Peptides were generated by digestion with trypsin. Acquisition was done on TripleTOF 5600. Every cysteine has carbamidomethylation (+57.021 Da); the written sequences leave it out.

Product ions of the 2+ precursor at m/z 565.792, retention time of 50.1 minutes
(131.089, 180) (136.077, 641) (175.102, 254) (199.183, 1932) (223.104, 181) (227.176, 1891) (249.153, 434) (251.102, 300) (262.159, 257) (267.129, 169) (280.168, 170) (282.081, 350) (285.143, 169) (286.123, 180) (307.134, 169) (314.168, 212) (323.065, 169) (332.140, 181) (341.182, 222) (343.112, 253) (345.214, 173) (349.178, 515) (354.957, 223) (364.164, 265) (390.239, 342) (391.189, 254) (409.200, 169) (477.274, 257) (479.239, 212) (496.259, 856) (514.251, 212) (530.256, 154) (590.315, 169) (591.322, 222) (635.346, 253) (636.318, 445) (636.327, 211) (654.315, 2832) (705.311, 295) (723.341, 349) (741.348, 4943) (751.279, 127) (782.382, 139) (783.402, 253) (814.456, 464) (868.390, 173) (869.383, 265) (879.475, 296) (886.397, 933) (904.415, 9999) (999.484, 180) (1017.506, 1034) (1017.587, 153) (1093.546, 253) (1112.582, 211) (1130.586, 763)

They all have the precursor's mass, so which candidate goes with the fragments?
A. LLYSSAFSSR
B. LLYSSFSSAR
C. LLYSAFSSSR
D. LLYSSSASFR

(A)
Ion types: b and y; matched: 10 for A, 7 for B, 8 for C and 7 for D.

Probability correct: 99%
Annotated peaks: 349.178: y(3) | 496.259: y(4) | 654.315: y(6) | 741.348: y(7) | 904.415: y(8) | 1017.506: y(9) | 227.176: b(2) | 390.239: b(3) | 477.274: b(4) | 635.346: b(6) | 636.318: y(6)-H2O | 723.341: y(7)-H2O | 886.397: y(8)-H2O | 999.484: y(9)-H2O | 199.183: a(2) | 1130.586: parent | 251.102: YS internal | 136.077: imm Y